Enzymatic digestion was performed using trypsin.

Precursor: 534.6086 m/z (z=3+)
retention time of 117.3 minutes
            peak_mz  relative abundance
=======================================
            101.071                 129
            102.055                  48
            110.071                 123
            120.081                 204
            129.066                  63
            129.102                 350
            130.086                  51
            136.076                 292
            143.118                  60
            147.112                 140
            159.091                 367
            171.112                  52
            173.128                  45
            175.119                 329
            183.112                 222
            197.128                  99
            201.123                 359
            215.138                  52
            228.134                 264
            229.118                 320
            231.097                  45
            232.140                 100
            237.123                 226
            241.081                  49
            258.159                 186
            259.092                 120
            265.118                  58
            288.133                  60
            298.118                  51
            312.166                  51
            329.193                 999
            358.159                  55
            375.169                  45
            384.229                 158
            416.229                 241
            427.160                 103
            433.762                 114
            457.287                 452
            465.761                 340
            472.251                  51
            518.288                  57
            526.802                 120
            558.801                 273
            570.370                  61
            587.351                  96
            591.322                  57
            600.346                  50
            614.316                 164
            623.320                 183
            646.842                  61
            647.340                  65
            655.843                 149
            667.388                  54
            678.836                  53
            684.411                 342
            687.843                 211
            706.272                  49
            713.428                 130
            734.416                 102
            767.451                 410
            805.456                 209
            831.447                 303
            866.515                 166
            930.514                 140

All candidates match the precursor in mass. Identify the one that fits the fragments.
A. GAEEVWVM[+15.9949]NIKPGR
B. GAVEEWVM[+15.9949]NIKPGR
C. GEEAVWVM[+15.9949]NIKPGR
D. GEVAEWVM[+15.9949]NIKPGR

GAVEEWVM[+15.9949]NIKPGR, candidate B. Tally of matched b and y ions: 12 for A, 15 for B, 11 for C and 12 for D.

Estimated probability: 99%
Identified fragments: a2+ 101.071, Imm-E 102.055, b2+ 129.066, AV-CO internal 143.118, Imm-W 159.091, AV internal 171.112, y1+ 175.119, VE-CO internal 201.123, b3+ 228.134, VE internal 229.118, EE-CO internal 231.097, y2+ 232.140, EE-H2O internal 241.081, EE internal 259.092, y3-NH3+ 312.166, y3+ 329.193, VEE internal 358.159, M[+15.9949]NI internal 375.169, y7-CH4SO++ 384.229, y7++ 416.229, y8-CH4SO++ 433.762, y4+ 457.287, y8++ 465.761, y9-CH4SO++ 526.802, y9++ 558.801, y5+ 570.370, y10-CH4SO++ 591.322, y10-H2O++ 614.316, y10++ 623.320, y11-CH4SO++ 655.843, y6-NH3+ 667.388, y11-H2O++ 678.836, y6+ 684.411, y11++ 687.843, y7-CH4SO+ 767.451, y7+ 831.447, y8-CH4SO+ 866.515, y8+ 930.514